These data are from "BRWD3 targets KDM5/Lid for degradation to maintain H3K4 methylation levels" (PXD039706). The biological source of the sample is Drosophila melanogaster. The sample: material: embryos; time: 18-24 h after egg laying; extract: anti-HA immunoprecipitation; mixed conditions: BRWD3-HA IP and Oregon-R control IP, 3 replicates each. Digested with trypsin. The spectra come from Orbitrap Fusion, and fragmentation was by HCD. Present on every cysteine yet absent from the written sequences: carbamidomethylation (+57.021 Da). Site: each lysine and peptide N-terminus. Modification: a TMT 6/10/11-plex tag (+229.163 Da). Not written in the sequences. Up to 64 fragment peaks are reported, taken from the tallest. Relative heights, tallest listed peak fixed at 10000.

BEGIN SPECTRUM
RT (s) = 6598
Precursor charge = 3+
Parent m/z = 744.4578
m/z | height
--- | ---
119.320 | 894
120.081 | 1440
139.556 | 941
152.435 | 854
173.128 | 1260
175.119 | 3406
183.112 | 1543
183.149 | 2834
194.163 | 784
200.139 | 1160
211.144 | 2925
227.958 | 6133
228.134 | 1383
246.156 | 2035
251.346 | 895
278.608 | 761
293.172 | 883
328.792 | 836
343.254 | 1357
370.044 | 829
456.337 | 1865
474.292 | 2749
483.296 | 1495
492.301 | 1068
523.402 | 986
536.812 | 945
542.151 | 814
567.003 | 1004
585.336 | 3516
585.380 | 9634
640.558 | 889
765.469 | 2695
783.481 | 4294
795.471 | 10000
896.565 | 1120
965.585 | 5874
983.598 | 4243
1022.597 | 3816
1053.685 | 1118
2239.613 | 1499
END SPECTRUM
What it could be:
#1 ILEPTLSILNLPLPIEAR (confidence 0.99)
Formula: C101[13C]4H180N23[15N]O28 | Calculated monoisotopic mass: 2230.3503 Da | Matched intensity: 68% | Source protein: Uninflatable, isoform C (uif, E1JHA6) | Location: 938-955 | Precursor neutral mass: 2230.352 Da
Peak annotations: 175.12: y1, 183.15: int LP-28, 200.14: int LN-28, 211.14: int LP, 228.13: int LN, 246.16: y2, 293.17: y5(2+), 343.25: b1, 456.34: b2, 585.34: y5, 585.38: b3, 765.47: b5-18, 783.48: b5, 795.47: y7, 896.57: b6, 965.59: b7-18, 983.60: b7, 1022.60: y9